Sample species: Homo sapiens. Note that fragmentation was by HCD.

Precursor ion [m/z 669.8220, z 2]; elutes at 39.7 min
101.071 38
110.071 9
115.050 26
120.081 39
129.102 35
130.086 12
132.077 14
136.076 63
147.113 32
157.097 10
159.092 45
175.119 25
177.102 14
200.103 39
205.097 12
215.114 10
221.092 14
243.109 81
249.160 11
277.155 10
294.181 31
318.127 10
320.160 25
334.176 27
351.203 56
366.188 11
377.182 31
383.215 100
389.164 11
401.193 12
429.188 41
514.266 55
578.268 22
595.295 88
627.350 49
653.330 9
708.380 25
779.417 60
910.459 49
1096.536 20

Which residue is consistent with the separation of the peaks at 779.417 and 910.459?
The spacing of 131.042 matches methionine (M), whose residue mass is 131.040.

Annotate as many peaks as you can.
175.119 y1 +R, 383.215 y3 +HA, 595.295 y5 +PD, 708.380 y6 +I, 779.417 y7 +A, 910.459 y8 +M, 1096.536 y9 +W, 115.050 b1 +[Carbamyl]-A, 243.109 b2 +Q, 429.188 b3 +W, 366.188 y3-NH3, 578.268 y5-NH3, 215.114 a2, 401.193 a3, 318.127 internal WM, 389.164 internal WMA, 101.071 Q immonium, 110.071 H immonium, 159.092 W immonium

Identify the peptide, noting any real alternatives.
1. [Carbamyl]-AQWMAIPDHAR [firm, 99%]

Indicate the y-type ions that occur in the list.
y1, y3, y5, y6, y7, y8 and y9.